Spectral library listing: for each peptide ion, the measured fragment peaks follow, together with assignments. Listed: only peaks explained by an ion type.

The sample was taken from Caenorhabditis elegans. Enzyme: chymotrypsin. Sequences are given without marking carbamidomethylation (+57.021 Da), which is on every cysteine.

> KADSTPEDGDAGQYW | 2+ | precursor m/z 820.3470
136.0757 100 Y immonium
159.0917 25 W immonium
186.0874 20 int. GQ
199.1076 8 int. TP
205.0972 86 y1
227.1027 18 int. PE
257.1246 15 int. AGQ
288.0824 9 int. DGD
315.1660 16 b3
342.1302 17 int. PED
368.1607 83 y2
475.2521 8 a5
485.2363 26 b5-H2O
503.2474 43 b5
508.7150 8 b10++
514.1790 43 int. PEDGD
585.2148 20 int. PEDGDA
729.3436 14 b7
844.3704 34 b8
998.4070 14 b10-H2O
1016.4168 76 b10
1069.4454 8 b11-H2O
1087.4557 28 b11
1126.4662 10 b12-H2O
1144.4777 18 b12
1254.5249 21 b13-H2O
1272.5349 64 b13
Confidence in the match: secure

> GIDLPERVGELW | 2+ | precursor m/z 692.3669
143.1180 32 a2
159.0923 4 W immonium
171.1130 28 b2
201.1236 8 int. ID-CO
205.0973 15 y1
229.1186 3 int. ID
286.1402 56 b3
318.1816 6 y2
371.2297 4 a4
383.2031 3 int. PER
399.2246 2 b4
668.3374 15 int. PERVGE
742.3906 2 y6-NH3
753.4260 6 a7
759.4155 6 y6
764.3970 2 b7-NH3
781.4217 18 b7
888.4574 4 y7
967.4996 3 y8-H2O
985.5108 100 y8
1038.5590 6 a10
1066.5524 19 b10
1098.5934 10 y9
1151.6429 4 a11
1179.6353 4 b11
1213.6210 12 y10
Confidence in the match: secure